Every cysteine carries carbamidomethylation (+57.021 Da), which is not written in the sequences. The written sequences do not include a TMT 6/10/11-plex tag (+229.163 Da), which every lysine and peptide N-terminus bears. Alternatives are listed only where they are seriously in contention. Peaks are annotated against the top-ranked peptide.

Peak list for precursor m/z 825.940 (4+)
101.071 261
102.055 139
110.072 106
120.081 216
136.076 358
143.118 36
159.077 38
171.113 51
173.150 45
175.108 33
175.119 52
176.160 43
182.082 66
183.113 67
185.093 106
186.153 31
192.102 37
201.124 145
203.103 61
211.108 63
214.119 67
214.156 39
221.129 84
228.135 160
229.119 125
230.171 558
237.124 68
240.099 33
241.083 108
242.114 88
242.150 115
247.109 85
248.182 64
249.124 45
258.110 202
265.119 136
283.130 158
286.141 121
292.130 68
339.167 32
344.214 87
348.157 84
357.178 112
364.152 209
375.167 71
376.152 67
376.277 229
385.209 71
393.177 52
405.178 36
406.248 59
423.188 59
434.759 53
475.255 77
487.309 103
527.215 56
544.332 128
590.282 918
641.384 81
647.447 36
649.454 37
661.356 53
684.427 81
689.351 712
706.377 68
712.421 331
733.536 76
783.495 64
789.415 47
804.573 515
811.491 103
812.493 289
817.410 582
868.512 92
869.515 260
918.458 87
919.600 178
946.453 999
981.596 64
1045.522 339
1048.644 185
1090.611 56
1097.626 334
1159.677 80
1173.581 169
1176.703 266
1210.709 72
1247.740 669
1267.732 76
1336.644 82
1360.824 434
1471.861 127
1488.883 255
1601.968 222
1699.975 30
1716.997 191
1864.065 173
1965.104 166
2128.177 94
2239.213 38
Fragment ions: 376.277 [y1+ +K], 733.536 [y2+ +K], 804.573 [y3+ +A], 919.600 [y4+ +D], 1048.644 [y5+ +E], 1176.703 [y6+ +Q], 1247.740 [y7+ +A], 1360.824 [y8+ +L], 1488.883 [y9+ +Q], 1601.968 [y10+ +L], 1716.997 [y11+ +D], 1864.065 [y12+ +F], 1965.104 [y13+ +T], 2128.177 [y14+ +Y], 344.214 [b1+ +N], 475.255 [b2+ +M], 590.282 [b3+ +D], 689.351 [b4+ +V], 817.410 [b5+ +Q], 946.453 [b6+ +E], 1045.522 [b7+ +V], 1173.581 [b8+ +Q], 1336.644 [b9+ +Y], 1159.677 [y6-NH3+], 1471.861 [y9-NH3+], 1699.975 [y11-NH3+], 2239.213 [y15-NH3+], 661.356 [a4+], 789.415 [a5+], 918.458 [a6+], 201.124 [EV-CO internal], 211.108 [EV-H2O internal], 214.156 [LQ-CO internal], 221.129 [TF-CO internal], 228.135 [VQ internal], 229.119 [EV internal], 237.124 [YT-CO internal], 240.099 [QE-H2O internal], 242.150 [LQ internal], 247.109 [YT-H2O internal], 249.124 [TF internal], 258.110 [QE internal], 265.119 [YT internal], 292.130 [QY internal], 339.167 [VQE-H2O internal], 357.178 [VQE internal], 364.152 [TFD internal], 375.167 [QYT-H2O internal], 393.177 [QYT internal], 527.215 [YTFD internal], 544.332 [DAK internal], 101.071 [immonium Q], 102.055 [immonium E], 120.081 [immonium F], 136.076 [immonium Y], 230.171 [intact tag]
Putative peptide: NMDVQEVQYTFDLQLAQEDAKK
Est. probability: 0.99
Also possible: n/a
PTMs: only the fixed ones | Theoretical neutral mass: 3299.7316 Da | Species: Homo sapiens | Observed mass: 3299.731 Da | Residues whose order the peaks leave open: none

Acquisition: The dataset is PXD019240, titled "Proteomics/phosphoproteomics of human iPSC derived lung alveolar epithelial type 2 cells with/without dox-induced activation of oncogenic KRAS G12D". Origin (species): Homo sapiens. Recorded for this sample: strain: iPSC line with NKX2-1 GFP and SFTPC tdTomato reporters; material: iPSC-derived alveolar epithelial type 2 cells; genotype: doxycycline-inducible KRAS G12D in AAVS1; extract: whole proteome; tmt mix: doxycycline vs vehicle. Cleaved with trypsin. Tandem mass spectra were obtained on Q Exactive HF-X. Note that fragments of known charge are reported as if singly charged.